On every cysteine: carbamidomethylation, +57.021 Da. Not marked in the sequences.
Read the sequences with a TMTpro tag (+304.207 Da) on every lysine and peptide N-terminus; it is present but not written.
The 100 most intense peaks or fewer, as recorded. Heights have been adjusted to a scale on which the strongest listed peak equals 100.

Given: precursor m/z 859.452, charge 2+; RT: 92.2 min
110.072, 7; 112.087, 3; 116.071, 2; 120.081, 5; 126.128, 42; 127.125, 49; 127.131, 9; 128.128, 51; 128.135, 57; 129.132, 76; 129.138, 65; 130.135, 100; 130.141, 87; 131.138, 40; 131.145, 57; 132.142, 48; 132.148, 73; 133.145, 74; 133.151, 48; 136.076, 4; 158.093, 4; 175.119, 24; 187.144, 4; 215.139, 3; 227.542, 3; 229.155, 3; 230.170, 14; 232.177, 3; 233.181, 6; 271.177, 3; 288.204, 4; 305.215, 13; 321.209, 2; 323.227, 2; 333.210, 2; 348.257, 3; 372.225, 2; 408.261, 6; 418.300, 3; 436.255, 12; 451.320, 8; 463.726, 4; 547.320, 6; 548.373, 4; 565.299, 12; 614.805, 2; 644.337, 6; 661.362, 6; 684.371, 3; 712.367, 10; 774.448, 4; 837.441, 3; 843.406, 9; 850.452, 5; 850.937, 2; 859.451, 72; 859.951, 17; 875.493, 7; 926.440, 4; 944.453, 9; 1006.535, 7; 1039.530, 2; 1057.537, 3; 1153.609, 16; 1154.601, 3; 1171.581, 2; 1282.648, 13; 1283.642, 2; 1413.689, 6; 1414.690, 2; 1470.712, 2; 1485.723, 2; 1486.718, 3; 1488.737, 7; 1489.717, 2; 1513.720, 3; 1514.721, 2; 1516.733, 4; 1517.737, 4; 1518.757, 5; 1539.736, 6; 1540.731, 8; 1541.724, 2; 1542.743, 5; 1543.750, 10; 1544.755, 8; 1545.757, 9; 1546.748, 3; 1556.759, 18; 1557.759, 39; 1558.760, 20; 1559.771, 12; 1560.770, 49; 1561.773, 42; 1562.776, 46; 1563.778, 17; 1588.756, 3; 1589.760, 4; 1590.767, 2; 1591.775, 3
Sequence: MEFMTINGTTLR, very high, 99%
Modifications: only the fixed ones | Chemical formula: C68[13C]7H125N17[15N]2O22S2 | Bonds covered: 9 of 11 | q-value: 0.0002 | Source protein: DNA mismatch repair protein Msh3 (MSH3, P20585) | Location: 532-543 | Measured neutral mass: 1716.889 Da
Interpreted peaks: 130.135 reporter | 130.141 reporter | 129.132 reporter | 133.145 reporter | 132.148 reporter | 859.451 p(2+) | 129.138 reporter | 128.135 reporter | 131.145 reporter | 128.128 reporter | 127.125 reporter | 133.151 reporter | 132.142 reporter | 126.128 reporter | 131.138 reporter | 175.119 y1 | 859.951 p(2+) iso1 | 1153.609 y10 | 305.215 tag ion | 1282.648 y11 | 565.299 b2 | 436.255 b1 | 712.367 b3 | 127.131 reporter | 944.453 b5 | 843.406 b4 | 1006.535 y9 | 875.493 y8 | 547.320 y5 | 408.261 a1 | 644.337 y6-17 | 661.362 y6 | 850.452 p-18(2+) | 120.081 Imm-F | 926.440 b5-18 | 288.204 y2 | 158.093 y1-17 | 774.448 y7 | 112.087 Imm-R-17 | 1057.537 b6 | 684.371 a3 | 271.177 y2-17 | 850.937 p-17(2+) | 1171.581 b7 | 372.225 y3-17 | 1039.530 b6-18 | 1283.642 y11 iso1

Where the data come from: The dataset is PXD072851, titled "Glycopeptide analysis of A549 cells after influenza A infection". Sample details: organism: Homo sapiens; influenza A virus; strain: A549; material: cells; fraction: F14. The digestion used trypsin. The data were collected using HCD fragmentation.